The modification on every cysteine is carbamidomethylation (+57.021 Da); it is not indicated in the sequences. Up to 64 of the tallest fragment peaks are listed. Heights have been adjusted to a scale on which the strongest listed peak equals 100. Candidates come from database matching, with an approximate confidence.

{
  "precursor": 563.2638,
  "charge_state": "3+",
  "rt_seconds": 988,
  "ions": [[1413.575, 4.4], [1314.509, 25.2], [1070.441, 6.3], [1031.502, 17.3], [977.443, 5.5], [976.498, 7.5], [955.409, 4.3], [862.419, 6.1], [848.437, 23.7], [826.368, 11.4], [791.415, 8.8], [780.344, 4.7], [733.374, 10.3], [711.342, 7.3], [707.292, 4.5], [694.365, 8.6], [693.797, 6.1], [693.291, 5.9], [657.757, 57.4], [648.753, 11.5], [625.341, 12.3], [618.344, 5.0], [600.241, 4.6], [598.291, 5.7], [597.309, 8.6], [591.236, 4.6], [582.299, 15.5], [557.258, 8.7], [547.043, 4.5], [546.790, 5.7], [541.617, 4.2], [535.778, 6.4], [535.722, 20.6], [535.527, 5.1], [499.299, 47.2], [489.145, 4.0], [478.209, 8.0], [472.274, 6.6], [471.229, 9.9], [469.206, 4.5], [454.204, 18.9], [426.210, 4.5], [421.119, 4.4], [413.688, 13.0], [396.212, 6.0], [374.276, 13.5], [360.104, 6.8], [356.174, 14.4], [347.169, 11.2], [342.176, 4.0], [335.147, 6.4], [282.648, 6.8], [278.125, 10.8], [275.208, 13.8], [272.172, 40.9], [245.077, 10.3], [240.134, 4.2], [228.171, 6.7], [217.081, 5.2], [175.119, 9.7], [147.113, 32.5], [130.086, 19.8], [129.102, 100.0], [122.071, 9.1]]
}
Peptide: (-17.03)-QRGEKEDEDEDVKK (prob. 99%)
PTMs: cyclisation to pyroglutamate on the N-terminus; Explained intensity: 64%; Bond coverage: 10 of 13; Source protein: A-kinase anchor protein 8 (AKAP8, O43823); Protein's organism: Homo sapiens; Neutral mass: 1686.770 Da; Order not fixed by the main ion series: Q1-E4
Peak labels: {"y1+": 147.113, "y2+": 275.208, "y3+": 374.276, "y5+": 618.344, "y6+": 733.374, "y7+": 862.419, "y8+": 977.443, "b4+": 454.204, "b5+": 582.299, "b6+": 711.342, "b6++": 356.174, "b7+": 826.368, "b7++": 413.688, "b8+": 955.409, "b8++": 478.209, "b9+": 1070.441, "b9++": 535.722, "b10++": 600.241, "b11+": 1314.509, "b11++": 657.757, "b12+": 1413.575, "b12++": 707.292, "y1-H2O+": 129.102, "y1-NH3+": 130.086, "y4-NH3+": 472.274, "b5-H2O++": 282.648, "b6-H2O++": 347.169, "b8-H2O++": 469.206, "b10-H2O++": 591.236, "b11-H2O++": 648.753, "a4+": 426.210, "parent-H2O+++": 557.258, "ED-CO internal": 217.081, "VK internal": 228.171, "ED internal": 245.077, "DED internal": 360.104, "EDED internal": 489.145}

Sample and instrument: The specimen is from Homo sapiens. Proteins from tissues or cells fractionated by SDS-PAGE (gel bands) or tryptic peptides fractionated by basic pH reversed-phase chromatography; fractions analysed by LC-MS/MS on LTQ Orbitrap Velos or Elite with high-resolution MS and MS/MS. The sample: clinical group: histologically normal; time: fetal; material: gut; extract: basic reversed-phase peptide fractionation; method: basic reversed-phase fractionation, LTQ Orbitrap Elite; fraction: 18. The proteins underwent trypsin digestion. The experiment used HCD for fragmentation.